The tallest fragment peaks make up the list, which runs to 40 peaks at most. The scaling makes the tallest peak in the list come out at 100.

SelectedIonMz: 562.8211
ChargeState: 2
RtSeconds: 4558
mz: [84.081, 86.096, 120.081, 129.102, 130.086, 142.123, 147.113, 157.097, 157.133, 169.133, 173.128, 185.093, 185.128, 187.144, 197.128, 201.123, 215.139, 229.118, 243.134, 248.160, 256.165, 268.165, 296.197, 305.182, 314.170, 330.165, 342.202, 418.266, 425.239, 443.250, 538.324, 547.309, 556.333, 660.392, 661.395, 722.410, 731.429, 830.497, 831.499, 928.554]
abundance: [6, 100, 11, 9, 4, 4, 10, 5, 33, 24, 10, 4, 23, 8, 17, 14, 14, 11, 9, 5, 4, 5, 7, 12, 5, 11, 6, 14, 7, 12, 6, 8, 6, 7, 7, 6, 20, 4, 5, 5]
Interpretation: ALAFFDLSLK - highly likely
Modifications: none | Error: -0.1 ppm | Matched intensity: 43% | Cleavages seen: 4 of 9 | Observed mass: 1123.628 Da
Labelled peaks:
147.113	y1
722.410	y6
185.128	b2
256.165	b3
129.102	y1-H2O
130.086	y1-NH3
157.133	a2
84.081	K-NH3 immonium
86.096	L/I immonium
120.081	F immonium
Probably co-isolated: ITVELISPVALELGTK (3+), giving b2 215.139, y2 248.160, y3 305.182, y4 418.266, b4 443.250, y5 547.309, b5 556.333, y6 660.392, y7 731.429, y8 830.497

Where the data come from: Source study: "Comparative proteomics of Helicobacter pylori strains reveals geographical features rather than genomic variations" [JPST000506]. The sample: organism: Helicobacter pylori. Proteolysis was carried out with trypsin.